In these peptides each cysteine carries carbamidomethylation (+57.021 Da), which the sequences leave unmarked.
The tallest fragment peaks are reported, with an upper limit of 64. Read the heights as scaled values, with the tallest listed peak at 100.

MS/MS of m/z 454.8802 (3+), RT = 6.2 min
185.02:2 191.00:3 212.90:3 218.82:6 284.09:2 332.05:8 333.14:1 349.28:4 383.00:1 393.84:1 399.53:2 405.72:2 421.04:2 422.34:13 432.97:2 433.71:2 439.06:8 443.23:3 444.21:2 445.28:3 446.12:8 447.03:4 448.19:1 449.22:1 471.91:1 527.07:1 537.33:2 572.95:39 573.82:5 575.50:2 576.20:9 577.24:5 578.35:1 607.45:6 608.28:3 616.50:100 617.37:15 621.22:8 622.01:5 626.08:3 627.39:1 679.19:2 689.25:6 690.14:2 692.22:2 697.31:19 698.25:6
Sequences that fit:
1) MSARPQDGVCNK: very strong
Mods: only the fixed ones | Chemical formula: C53H91N19O19S2 | Monoisotopic mass: 1361.6180 Da | Precursor error: +0.6 ppm | Intensity explained: 51% | Precursor neutral mass: 1361.619 Da
Annotated peaks: 191.00 a2, 422.34 b8 2+, 446.12 b4, 537.33 y9 2+, 572.95 y10 2+, 616.50 y11 2+

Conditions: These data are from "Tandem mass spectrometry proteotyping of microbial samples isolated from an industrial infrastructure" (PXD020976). enzyme=trypsin. Which instrument? LTQ Orbitrap. Fragment tolerance: 0.5 m/z.